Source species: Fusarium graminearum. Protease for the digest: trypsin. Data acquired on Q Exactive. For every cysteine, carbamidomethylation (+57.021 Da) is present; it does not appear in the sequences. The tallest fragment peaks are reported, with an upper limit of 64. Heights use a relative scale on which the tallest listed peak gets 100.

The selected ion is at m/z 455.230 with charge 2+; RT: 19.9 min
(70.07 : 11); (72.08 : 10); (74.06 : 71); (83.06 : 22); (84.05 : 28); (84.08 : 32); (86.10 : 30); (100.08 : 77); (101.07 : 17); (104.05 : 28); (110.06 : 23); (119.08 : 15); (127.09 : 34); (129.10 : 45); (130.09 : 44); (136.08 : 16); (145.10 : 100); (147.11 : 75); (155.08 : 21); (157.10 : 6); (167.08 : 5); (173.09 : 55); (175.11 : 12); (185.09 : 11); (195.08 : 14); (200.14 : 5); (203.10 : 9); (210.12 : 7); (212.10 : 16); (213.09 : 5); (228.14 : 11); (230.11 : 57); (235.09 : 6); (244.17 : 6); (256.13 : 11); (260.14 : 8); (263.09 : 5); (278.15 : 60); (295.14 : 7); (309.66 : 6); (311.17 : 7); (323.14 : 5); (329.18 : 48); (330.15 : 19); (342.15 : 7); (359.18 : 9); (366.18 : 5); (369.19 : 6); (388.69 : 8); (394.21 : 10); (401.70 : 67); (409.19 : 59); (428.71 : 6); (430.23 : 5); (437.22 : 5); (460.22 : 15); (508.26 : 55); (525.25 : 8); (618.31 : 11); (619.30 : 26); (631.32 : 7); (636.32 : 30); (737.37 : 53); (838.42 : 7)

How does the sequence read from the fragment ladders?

For the precursor at m/z 455.230 in charge state 2+, the neutral mass is 908.445 Da.

We read the y series from the C-terminus, starting from water plus a proton (19.018):
y1 147.11: +128.09 = K
y2 278.15: +131.04 = M
y3 409.19: +131.04 = M
y4 508.26: +99.07 = V
y5 636.32: +128.06 = Q
y6 737.37: +101.05 = T
y7 838.42: +101.05 = T
Delta (MH+ - last y): 71.03 = A

Calculated mass 908.446 Da; matched peptide ATTQVMMK.

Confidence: 99%
Identified fragments: imm. V = 72.08 | imm. T = 74.06 | imm. Q-NH3 = 84.05 | imm. K-NH3 = 84.08 | imm. Q = 101.07 | imm. M = 104.05 | y1-H2O+ = 129.10 | y1-NH3+ = 130.09 | a2+ = 145.10 | y1+ = 147.11 | b2-H2O+ = 155.08 | b2+ = 173.09 | int. TT-CO = 175.11 | int. TT-H2O = 185.09 | int. QV-CO = 200.14 | int. TT = 203.10 | int. TQ-H2O = 212.10 | int. QV = 228.14 | int. TQ = 230.11 | int. MM-CO = 235.09 | b3-H2O+ = 256.13 | y2-H2O+ = 260.14 | int. MM = 263.09 | y2+ = 278.15 | int. TQV-H2O = 311.17 | int. TQV = 329.18 | int. QVM = 359.18 | y6++ = 369.19 | y3+ = 409.19 | int. TTQV = 430.23 | int. TQVM = 460.22 | y4+ = 508.26 | y5-NH3+ = 619.30 | y5+ = 636.32 | y6+ = 737.37 | y7+ = 838.42